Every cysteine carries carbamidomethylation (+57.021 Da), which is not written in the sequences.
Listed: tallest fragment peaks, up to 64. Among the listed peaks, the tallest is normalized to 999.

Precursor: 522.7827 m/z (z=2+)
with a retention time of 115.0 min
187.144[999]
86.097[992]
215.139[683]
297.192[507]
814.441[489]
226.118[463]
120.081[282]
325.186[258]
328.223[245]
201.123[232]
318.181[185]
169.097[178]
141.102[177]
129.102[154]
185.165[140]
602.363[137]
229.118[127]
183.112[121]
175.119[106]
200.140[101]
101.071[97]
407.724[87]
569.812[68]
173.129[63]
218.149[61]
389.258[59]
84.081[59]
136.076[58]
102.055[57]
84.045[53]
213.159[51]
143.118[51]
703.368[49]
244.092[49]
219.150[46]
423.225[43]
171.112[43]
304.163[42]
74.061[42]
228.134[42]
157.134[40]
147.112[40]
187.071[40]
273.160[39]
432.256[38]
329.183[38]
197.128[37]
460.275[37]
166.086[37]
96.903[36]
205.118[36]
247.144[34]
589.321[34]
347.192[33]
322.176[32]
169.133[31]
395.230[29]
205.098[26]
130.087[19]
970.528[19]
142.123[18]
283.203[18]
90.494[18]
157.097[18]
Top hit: LDLNELEAK
ID confidence: 99%
Modifications: none | Elemental formula: C45H77N11O17 | Backbone bonds with an ion: 6 of 8
Ion assignments: Imm-E-H2O = 84.045; Imm-K-NH3 = 84.081; Imm-L/I = 86.097; Imm-E = 102.055; y1-H2O = 129.102; y1-NH3 = 130.087; y1 = 147.112; y2-H2O = 200.140; a2 = 201.123; y2 = 218.149; b2 = 229.118; y3-H2O = 329.183; y3 = 347.192; y4 = 460.275; y5 = 589.321

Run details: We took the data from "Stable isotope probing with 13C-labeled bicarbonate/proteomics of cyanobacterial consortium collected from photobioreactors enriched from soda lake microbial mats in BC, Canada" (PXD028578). The sample: organism: cyanobacterial consortium (Candidatus Phormidium alkaliphilum with heterotrophic bacteria); material: cell pellet; treatment: 13C-bicarbonate (2% 13C); setting: stirred photobioreactor, 16:8 h light:dark. The peptides come from proteins digested with trypsin. The spectra come from Q Exactive, and fragmentation was by HCD.